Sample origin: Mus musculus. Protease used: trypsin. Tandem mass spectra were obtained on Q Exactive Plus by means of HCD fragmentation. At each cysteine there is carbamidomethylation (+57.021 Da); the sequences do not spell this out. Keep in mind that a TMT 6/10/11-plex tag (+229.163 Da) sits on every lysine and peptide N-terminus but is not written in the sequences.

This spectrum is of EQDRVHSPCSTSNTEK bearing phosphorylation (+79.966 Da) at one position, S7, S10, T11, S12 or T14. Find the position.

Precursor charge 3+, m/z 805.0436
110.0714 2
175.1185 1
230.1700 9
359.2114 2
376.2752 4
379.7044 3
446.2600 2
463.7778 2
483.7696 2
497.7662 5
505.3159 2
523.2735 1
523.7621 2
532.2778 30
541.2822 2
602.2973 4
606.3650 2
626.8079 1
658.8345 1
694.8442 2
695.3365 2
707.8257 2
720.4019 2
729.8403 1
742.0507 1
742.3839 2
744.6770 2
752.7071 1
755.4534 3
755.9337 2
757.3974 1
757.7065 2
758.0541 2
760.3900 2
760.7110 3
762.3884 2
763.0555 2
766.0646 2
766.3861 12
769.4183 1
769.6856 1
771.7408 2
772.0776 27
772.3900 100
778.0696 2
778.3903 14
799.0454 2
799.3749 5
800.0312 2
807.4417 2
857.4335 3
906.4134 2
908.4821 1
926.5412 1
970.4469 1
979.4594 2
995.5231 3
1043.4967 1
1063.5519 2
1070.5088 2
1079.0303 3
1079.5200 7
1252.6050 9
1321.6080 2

The position is S7, as in EQDRVHS[+79.9663]PCSTSNTEK. Ion(s) y9++ at 626.8079, y7 at 995.5231 and y9 at 1252.6050: match for S7, no match for S10. Localization to S7 is in line with y6 at 908.4821, y7 at 995.5231 and y9 at 1252.6050; localization to T11 is not. y5 at 807.4417, y7 at 995.5231 and y9 at 1252.6050: consistent with S7, not with S12.

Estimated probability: 99%
Identified fragments:
110.0714	imm H
230.1700	intact tag
359.2114	b1
376.2752	y1
379.7044	b4++
497.7662	b6++
505.3159	y2
532.2778	b7-H3PO4++
602.2973	b3
606.3650	y3
626.8079	y9++
720.4019	y4
729.8403	y11-H3PO4++
772.3900	precursor-H3PO4+++
799.0454	precursor-H2O+++
799.3749	precursor-NH3+++
807.4417	y5
857.4335	y13-H3PO4++
906.4134	y13++
908.4821	y6
970.4469	b15-H3PO4++
995.5231	y7
1063.5519	b7-H3PO4
1252.6050	y9
1321.6080	y10-H3PO4